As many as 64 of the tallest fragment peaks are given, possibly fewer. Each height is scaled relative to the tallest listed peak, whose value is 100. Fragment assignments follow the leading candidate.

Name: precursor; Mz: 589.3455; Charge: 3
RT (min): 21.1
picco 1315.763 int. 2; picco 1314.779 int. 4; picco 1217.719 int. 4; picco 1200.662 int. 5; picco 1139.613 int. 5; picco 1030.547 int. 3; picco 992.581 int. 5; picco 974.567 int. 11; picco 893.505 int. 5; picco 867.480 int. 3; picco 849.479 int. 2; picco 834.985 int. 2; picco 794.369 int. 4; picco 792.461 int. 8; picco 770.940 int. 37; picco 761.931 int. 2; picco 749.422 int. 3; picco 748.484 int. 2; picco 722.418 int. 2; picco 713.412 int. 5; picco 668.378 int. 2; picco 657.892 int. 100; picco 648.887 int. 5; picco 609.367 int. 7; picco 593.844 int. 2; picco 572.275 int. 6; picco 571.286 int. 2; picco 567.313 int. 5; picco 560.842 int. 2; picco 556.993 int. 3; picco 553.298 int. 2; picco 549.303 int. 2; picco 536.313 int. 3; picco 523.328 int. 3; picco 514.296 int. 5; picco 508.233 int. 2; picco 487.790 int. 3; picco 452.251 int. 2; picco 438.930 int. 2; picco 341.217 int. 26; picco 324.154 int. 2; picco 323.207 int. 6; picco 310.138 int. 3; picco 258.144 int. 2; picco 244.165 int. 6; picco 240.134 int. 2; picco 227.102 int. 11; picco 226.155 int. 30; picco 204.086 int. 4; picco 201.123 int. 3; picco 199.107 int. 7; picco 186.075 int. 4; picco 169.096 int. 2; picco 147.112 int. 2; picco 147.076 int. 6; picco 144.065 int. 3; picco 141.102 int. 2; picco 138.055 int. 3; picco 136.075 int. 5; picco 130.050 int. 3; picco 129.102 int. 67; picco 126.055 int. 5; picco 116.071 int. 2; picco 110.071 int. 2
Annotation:
147.112,y1
244.165,y2
341.217,y3
567.313,y5
792.461,y7
893.505,y8
992.581,y9
560.842,y10²⁺
1217.719,y11
609.367,y11²⁺
1314.779,y12
657.892,y12²⁺
722.418,y13²⁺
770.940,y14²⁺
514.296,y14³⁺
834.985,y15²⁺
556.993,y15³⁺
226.155,b2
323.207,b3
452.251,b4
549.303,b5
974.567,b9
487.790,b9²⁺
536.313,b10²⁺
648.887,b12²⁺
713.412,b13²⁺
761.931,b14²⁺
129.102,y1-H2O
199.107,internal TP
201.123,internal VT
227.102,internal PE
324.154,internal PEP
Suggested sequence: PKPEPPKVTPKPEPPK
Assignment confidence: secure
Modified residues: none
Molecular formula: C83H136N20O22
Precursor mass error: +0.5 ppm
Matched intensity: 80%
Bond coverage: 15 of 15
Precursor neutral mass: 1765.015 Da
Order taken from the database: none

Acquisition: The material is from Diaphorina citri. The samples were not digested with a protease. Acquired on Orbitrap Fusion Lumos.